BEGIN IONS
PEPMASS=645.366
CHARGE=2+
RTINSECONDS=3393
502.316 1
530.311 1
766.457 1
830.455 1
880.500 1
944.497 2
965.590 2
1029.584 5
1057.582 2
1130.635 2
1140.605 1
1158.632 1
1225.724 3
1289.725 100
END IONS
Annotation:
b4	530.31
b7 +KGD	830.46
b8 +N	944.50
b9 +I	1057.58
b10 +T	1158.63
b7-CH4SO	766.46
b8-CH4SO	880.50
a4	502.32
a9	1029.58
a10	1130.64
p	1289.73
Candidates:
* RIM[Oxidation]LKGDNITL, 90%
Chemical formula: C55H100N16O17S
Theoretical neutral mass: 1288.7173 Da
Explained intensity: 95%
Bonds covered: 5 of 10
From protein: Small nuclear ribonucleoprotein E (SNRPE, P62304)
Stretches of unproven order: R1-L4, K5-D7

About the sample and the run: The sample under study is from Homo sapiens. The sample: run type: fraction series; strain: SK-N-MC expressing HLA-A*02:01; material: cells; health: Ewing sarcoma; treatment: untreated; extract: HLA class I peptides (bb7.2 immunoprecipitation); fraction: 3. Digestion protocol: none (no protease). Data were collected on Orbitrap Fusion.